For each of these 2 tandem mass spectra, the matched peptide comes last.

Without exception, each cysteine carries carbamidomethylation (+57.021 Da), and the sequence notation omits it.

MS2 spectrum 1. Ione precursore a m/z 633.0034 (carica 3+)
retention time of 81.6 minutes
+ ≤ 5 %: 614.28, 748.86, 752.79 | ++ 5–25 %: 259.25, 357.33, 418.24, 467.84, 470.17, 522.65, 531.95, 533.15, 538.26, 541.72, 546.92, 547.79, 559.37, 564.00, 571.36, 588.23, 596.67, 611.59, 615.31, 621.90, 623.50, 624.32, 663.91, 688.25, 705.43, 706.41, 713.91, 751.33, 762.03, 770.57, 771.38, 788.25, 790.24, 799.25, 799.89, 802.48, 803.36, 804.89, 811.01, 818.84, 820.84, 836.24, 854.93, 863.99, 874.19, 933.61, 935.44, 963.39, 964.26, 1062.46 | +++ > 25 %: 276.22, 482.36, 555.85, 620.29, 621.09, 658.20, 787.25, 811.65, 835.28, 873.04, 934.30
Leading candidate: VEKITSEGGDGATKYITK (prob. 0.90)
Precursor error: +2.3 ppm
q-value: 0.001
Protein's organism: Mus musculus
Interpreted peaks: 555.85 = y11++, 620.29 = y12++, 663.91 = y13++, 835.28 = y16++, 357.33 = b3+, 470.17 = b4+, 571.36 = b5+, 658.20 = b6+, 787.25 = b7+, 623.50 = b13++, 546.92 = y11-H2O++, 762.03 = y15-H2O++, 564.00 = b12-H2O++, 614.28 = b13-H2O++, 788.25 = b7+ M+1

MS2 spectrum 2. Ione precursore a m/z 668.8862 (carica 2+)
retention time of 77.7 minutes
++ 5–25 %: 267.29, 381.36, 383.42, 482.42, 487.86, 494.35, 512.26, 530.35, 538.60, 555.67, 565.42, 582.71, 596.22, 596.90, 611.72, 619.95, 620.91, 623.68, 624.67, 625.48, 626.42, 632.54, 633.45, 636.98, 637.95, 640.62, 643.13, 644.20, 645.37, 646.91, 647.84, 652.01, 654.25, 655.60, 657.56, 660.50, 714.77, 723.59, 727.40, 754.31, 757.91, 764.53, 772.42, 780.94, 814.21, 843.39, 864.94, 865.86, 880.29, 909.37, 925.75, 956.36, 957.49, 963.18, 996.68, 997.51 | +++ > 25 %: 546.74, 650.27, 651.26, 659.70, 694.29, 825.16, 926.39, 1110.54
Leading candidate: LILTALDGGNPPR (prob. 0.90)
Precursor error: +5.1 ppm
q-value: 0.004
Protein's organism: Mus musculus
Interpreted peaks: 825.16 = y8+, 997.51 = y10+, 1110.54 = y11+, 555.67 = y11++, 512.26 = b5+, 494.35 = b5-H2O+, 659.70 = p-H2O++

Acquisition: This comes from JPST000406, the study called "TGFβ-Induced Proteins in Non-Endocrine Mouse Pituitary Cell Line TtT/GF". The sample derives from Mus musculus. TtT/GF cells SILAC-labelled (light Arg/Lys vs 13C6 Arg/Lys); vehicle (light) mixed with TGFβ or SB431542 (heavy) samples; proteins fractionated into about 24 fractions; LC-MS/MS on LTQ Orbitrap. The protease used was trypsin. What were the spectra measured on? LTQ Orbitrap. Fragment tolerance: 0.5 m/z.